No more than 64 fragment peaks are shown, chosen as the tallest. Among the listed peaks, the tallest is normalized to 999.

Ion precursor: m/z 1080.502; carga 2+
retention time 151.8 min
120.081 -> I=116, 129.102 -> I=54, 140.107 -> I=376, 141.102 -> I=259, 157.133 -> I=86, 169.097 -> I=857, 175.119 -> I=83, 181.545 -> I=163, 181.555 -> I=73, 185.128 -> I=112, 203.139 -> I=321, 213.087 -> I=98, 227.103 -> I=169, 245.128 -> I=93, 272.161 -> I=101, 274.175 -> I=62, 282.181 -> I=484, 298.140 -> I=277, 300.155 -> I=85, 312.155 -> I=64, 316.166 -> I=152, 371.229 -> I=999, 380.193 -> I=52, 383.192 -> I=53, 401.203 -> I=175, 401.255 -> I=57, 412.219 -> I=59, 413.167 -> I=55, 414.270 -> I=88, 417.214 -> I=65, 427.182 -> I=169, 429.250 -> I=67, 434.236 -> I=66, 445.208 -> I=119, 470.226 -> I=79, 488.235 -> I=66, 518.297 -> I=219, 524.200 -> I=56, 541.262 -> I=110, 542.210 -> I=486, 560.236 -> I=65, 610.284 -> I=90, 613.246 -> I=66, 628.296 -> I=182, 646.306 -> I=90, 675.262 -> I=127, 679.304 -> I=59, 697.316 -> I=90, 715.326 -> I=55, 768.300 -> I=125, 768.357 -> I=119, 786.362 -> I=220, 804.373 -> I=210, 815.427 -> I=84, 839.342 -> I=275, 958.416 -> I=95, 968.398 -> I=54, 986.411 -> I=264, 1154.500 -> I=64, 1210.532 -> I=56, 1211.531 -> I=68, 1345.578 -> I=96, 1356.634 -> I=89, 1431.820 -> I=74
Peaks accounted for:
203.139,y2
274.175,y3
371.229,y4
518.297,y5
815.427,y8
1356.634,y13
401.203,b3
488.235,b4
646.306,b6
804.373,b8
1345.578,b13
185.128,y2-H2O
383.192,b3-H2O
470.226,b4-H2O
628.296,b6-H2O
715.326,b7-H2O
786.362,b8-H2O
282.181,int PAL
298.140,int PEA
312.155,int PDV
316.166,int AFP
413.167,int DPEA
427.182,int PDVD
429.250,int FPAL
445.208,int PEAF
542.210,int PDVDD
120.081,imm(F)
Putative peptide: TDK(prop)SSASAPDVDDPEAFPALA (prob. 40%)
Neutral mass: 2158.989 Da

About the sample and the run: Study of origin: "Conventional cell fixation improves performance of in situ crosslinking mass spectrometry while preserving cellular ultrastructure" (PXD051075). Species listed for the study: Escherichia coli and Homo sapiens. The sample: strain: A549; material: cells; treatment: no fixation; dose: 1 mM labeling reagent; time: 30 min labeling; medium: Ham's F-12K with 10% FBS. Cleaved with trypsin. Spectra from Orbitrap Eclipse, fragmentation method HCD.